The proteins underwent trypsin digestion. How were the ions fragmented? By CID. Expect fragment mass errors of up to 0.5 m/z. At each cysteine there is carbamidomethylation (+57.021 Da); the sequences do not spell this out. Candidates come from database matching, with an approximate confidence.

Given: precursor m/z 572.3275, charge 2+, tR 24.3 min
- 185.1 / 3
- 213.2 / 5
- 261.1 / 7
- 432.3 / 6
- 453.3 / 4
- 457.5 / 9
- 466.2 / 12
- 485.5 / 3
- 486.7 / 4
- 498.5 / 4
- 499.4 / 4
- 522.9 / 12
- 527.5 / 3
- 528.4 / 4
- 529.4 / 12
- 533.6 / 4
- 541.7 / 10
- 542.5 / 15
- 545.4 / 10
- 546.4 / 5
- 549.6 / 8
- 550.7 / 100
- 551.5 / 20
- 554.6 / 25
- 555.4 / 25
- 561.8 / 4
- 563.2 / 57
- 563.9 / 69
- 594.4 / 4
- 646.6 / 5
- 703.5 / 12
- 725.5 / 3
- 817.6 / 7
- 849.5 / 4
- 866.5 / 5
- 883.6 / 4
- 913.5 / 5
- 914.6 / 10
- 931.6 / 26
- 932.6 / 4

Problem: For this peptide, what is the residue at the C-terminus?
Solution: Lysine, written K.

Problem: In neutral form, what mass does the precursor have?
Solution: The m/z less the proton mass (1.00728), all multiplied by 2, is 1142.640 Da.

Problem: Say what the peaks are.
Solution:
| m/z | ion |
|---|---|
| 261.1 | y(2) |
| 432.3 | y(3) |
| 545.4 | y(4) |
| 646.6 | y(5) |
| 703.5 | y(6) |
| 817.6 | y(7) |
| 931.6 | y(8) |
| 466.2 | y(8) 2+ |
| 522.9 | y(9) 2+ |
| 213.2 | b(2) |
| 883.6 | b(8) |
| 527.5 | y(4)-H2O |
| 528.4 | y(4)-NH3 |
| 913.5 | y(8)-H2O |
| 914.6 | y(8)-NH3 |
| 457.5 | y(8)-H2O 2+ |
| 866.5 | b(8)-NH3 |
| 563.2 | prec-H2O 2+ |
| 932.6 | y(8) isotope |

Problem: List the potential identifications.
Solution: {"VLNNGTLK(carb)NK": "90%"}

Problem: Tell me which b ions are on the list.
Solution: b2 and b8.

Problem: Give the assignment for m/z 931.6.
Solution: At m/z 931.6 the ion is y(8), which denotes the last 8 residues (NNGTLKNK), charge 1+.

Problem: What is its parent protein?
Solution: Pyruvate kinase (pyk, P80885), residues 146 to 155.

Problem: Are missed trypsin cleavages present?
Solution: None.